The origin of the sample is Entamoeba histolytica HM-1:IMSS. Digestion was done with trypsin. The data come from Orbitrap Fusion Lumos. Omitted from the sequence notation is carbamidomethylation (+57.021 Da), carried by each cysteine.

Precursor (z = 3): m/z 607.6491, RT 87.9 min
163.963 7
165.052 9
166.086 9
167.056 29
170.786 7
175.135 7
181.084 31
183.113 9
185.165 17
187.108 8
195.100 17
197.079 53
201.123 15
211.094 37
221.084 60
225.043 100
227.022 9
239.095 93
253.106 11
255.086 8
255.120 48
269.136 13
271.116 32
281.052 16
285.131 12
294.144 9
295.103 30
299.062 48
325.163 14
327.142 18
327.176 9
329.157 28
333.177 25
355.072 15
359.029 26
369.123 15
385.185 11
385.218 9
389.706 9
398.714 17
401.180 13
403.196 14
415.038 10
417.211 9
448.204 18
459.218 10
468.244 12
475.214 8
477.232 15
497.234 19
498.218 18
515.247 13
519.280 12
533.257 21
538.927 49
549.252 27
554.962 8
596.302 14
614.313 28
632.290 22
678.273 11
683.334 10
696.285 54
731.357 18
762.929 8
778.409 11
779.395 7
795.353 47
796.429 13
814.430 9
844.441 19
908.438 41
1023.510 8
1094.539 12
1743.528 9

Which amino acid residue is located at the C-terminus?
K, that is, lysine.

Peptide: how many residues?
Number of residues: 17.

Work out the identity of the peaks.
ion	m/z
y3	333.177
y4	448.204
y5	549.252
y6	696.285
y7	795.353
y8	908.438
y10	1094.539
b5	515.247
b6	614.313
b8	814.430
y6-CH4SO	632.290
y6-H2O	678.273
y7-CH4SO	731.357
y8-CH4SO	844.441
b5-H2O	497.234
b5-NH3	498.218
b6-H2O	596.302

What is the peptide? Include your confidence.
QSLADVLSVLVM[+15.9949]TN[+0.9840]GEK
Confidence: firm, 99%

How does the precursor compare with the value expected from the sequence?
Theoretical m/z = 607.6485, thus error = +1.0 ppm.